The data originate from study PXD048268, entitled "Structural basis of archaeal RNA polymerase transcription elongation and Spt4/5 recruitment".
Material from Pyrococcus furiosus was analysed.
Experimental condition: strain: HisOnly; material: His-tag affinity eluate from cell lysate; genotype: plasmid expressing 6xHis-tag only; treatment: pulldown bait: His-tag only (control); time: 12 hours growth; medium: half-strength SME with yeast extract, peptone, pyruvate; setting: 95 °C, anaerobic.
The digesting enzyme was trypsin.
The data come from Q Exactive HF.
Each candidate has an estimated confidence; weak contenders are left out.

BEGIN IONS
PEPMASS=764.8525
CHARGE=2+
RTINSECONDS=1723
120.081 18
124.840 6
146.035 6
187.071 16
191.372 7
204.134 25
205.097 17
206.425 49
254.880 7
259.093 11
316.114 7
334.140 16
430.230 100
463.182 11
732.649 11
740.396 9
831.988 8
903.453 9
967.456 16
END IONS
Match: FGEEVYGAM[Oxidation]VPEGK (90%)
Molecular formula: C68H101N15O23S
Share of listed intensity explained: 73%
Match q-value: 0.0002
Peak identities: 120.081: imm. F, 187.071: internal GE, 204.134: y2, 205.097: b2, 259.093: internal EE, 316.114: internal GEE, 334.140: b3, 430.230: y4, 463.182: b4, 740.396: y8-CH4SO, 903.453: y9-CH4SO, 967.456: y9